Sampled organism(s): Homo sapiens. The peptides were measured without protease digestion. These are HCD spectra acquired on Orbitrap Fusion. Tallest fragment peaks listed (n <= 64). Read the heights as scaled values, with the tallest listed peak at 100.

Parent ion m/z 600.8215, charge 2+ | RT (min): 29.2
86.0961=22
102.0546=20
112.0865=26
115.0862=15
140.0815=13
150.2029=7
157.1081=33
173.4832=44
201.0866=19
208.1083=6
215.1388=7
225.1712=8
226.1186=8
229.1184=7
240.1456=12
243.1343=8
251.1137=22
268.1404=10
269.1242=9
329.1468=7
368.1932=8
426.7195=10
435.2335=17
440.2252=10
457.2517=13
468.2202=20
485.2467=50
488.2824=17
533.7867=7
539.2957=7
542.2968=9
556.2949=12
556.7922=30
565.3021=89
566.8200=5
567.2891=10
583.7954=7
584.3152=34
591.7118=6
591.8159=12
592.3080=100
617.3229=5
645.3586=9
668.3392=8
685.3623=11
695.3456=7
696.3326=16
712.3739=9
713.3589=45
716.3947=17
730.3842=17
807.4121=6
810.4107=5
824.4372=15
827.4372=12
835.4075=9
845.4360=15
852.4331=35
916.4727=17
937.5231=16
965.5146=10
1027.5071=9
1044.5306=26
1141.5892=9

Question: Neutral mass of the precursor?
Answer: (m/z − 1.00728) × 2 = 1199.628 Da.

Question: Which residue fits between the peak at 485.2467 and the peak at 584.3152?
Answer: Peak-to-peak difference 99.0685; matches valine (V), residue mass 99.0684.

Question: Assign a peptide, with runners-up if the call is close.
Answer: RQAEVERLEA, very strong, 99%

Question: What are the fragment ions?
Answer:
immonium L/I 86.10
immonium E 102.05
immonium R-NH3 112.09
y2-H2O 201.09
internal LE-CO 215.14
internal EV 229.12
internal LE 243.13
b2-NH3 268.14
internal QAE 329.15
b7-NH3 2+ 426.72
b7 2+ 435.23
a4 457.25
b4-NH3 468.22
b4 485.25
y4 488.28
b9 2+ 556.29
b5-NH3 567.29
b5 584.32
prec-H2O 2+ 591.82
prec-NH3 2+ 592.31
y5 617.32
a6 685.36
b6-H2O 695.35
b6-NH3 696.33
b6 713.36
y6 716.39
y7 845.44
b7-NH3 852.43
y8 916.47
b8-NH3 965.51
y9-NH3 1027.51
y9 1044.53

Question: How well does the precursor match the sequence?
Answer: Error +2.2 ppm vs. calculated m/z 600.8202.

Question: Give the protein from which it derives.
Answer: CBY1-interacting BAR domain-containing protein 1 (CIBAR1, A1XBS5), residues 84 to 93.

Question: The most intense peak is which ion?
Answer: Ion prec-NH3 2+ is the peak at m/z 592.3080: the whole peptide after loss of ammonia.